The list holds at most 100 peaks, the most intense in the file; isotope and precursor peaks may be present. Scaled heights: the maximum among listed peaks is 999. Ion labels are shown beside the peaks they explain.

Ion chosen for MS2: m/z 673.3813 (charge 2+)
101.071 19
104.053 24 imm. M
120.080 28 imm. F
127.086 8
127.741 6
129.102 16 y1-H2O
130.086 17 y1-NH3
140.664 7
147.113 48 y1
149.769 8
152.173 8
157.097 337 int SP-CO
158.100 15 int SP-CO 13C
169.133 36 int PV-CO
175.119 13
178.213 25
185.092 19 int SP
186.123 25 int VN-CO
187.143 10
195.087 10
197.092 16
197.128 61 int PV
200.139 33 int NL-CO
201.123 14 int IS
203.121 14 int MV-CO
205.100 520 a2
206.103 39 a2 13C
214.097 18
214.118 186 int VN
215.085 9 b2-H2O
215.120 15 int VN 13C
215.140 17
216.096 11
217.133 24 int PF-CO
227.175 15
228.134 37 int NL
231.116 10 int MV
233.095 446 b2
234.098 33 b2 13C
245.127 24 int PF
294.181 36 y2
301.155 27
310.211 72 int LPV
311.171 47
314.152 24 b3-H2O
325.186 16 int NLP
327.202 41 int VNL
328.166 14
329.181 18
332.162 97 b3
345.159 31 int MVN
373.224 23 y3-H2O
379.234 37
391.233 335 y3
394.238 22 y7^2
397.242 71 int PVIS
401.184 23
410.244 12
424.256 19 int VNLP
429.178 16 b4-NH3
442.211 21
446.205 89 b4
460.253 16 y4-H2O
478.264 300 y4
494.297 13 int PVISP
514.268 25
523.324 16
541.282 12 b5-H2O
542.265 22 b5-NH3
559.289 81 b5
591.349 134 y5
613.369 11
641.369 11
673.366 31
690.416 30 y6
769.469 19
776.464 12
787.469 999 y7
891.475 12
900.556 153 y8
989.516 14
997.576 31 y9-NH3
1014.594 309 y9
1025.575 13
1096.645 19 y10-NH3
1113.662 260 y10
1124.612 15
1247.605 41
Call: TMVNLPVISPFK
Estimated confidence: 0.99
Also possible: nothing close
PTMs: none; Calculated monoisotopic mass: 1344.7475 Da; Matched intensity: 90%; Cleavages seen: 10 of 11

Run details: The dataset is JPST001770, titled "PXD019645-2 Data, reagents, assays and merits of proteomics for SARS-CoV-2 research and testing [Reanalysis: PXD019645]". Digestion: trypsin. Mass spectrometer: Orbitrap Fusion Lumos.